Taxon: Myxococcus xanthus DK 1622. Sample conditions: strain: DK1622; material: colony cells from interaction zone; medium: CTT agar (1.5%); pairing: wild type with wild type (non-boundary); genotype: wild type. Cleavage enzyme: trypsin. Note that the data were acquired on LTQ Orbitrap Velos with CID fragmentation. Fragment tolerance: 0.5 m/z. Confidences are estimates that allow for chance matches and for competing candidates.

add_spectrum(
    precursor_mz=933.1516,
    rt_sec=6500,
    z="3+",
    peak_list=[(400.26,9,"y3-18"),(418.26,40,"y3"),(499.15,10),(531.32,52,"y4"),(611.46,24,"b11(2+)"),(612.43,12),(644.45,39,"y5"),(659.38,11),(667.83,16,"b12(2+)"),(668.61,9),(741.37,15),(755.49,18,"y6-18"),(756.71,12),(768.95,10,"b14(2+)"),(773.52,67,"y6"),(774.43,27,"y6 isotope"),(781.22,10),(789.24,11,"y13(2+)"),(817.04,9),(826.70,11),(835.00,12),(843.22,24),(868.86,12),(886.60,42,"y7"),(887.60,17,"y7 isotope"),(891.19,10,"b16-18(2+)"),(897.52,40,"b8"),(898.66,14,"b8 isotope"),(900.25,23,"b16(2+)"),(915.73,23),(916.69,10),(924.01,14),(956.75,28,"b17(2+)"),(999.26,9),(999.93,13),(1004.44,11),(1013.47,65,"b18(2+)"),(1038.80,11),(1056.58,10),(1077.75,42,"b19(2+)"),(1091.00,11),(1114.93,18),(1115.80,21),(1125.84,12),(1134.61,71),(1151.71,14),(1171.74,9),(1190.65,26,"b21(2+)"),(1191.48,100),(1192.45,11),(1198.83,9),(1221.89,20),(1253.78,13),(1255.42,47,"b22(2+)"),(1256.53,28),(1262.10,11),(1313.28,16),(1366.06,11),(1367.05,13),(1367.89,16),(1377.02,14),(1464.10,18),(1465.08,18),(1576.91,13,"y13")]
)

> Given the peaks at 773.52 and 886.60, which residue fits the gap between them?
The distance between the peaks is 113.08, which fits the residue mass of leucine or isoleucine (L/I), 113.08.

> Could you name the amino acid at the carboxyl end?
Arginine, i.e. R.

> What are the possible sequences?
1) RPETGQLDPNILSDFDLIELLENR, probability 99%

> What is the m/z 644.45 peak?
Peak m/z 644.45 -> y5: the last 5 residues (LLENR), charge 1+.

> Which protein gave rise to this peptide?
TonB-dependent transporter Oar (oar, P38370), residues 861 to 884 (not unique: other genes encoding it, 2).

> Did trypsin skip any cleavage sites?
No, none.

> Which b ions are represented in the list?
b8, b11, b12, b14, b16, b17, b18, b19, b21 and b22.